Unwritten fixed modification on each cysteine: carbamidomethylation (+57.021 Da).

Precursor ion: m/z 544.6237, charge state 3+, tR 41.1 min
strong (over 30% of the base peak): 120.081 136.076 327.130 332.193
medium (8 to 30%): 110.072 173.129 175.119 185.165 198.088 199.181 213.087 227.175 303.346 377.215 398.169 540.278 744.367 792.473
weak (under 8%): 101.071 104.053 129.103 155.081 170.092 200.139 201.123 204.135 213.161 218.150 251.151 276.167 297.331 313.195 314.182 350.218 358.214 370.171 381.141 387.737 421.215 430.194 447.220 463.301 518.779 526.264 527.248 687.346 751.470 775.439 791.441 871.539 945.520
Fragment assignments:
110.072: imm H
120.081: imm F
136.076: imm Y
155.081: internal-GP
175.119: y1
185.165: a2
213.161: b2
251.151: internal-IH
276.167: y2
327.130: internal-GDGP
350.218: internal-VIH
377.215: y3
421.215: y7²⁺
463.301: b4
540.278: y4
687.346: y5
744.367: y6
791.441: b8
945.520: b10
Possible identities:
* LVIHVGDGPGFYTTR | 99%
Formula: C75H114N20O21
Theoretical neutral mass: 1630.8467 Da
Error: +1.5 ppm
Explained intensity: 56%
Bond coverage: 9 of 14
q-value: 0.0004
Neutral mass: 1630.849 Da

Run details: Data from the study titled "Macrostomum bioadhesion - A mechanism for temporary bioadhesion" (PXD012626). Species sampled: Macrostomum lignano. Conditions of this sample: strain: DV1; material: tail tissue; extract: deglycosylated. Enzyme: trypsin. Fragment spectra were generated by HCD and measured on Q Exactive.